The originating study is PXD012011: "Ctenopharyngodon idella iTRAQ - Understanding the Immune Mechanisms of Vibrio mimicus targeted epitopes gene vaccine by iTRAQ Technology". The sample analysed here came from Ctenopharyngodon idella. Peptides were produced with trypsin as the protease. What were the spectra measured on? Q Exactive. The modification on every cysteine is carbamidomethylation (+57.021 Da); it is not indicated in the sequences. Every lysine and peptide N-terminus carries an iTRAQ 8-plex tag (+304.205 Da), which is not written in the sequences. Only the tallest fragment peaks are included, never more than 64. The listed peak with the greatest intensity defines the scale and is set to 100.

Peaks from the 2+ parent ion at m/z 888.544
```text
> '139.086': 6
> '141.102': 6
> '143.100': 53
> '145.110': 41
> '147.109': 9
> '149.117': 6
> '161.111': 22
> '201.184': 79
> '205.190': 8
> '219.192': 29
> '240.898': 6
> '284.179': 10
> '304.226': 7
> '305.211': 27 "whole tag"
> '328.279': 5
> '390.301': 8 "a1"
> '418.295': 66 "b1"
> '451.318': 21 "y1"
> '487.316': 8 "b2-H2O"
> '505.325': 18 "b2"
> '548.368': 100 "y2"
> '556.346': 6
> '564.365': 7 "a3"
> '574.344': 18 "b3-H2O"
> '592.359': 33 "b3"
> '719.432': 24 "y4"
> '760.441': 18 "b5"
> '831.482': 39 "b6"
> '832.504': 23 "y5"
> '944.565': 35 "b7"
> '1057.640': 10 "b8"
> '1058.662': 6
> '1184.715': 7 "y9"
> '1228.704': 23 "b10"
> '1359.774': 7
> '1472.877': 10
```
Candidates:
#1 LSSPAAIIGNPK [99%]
Molecular formula: C66[13C]14H138N20[15N]2O22
Theoretical neutral mass: 1775.0766 Da
Taxon: Ctenopharyngodon idella
Termini: one end was not made by the enzyme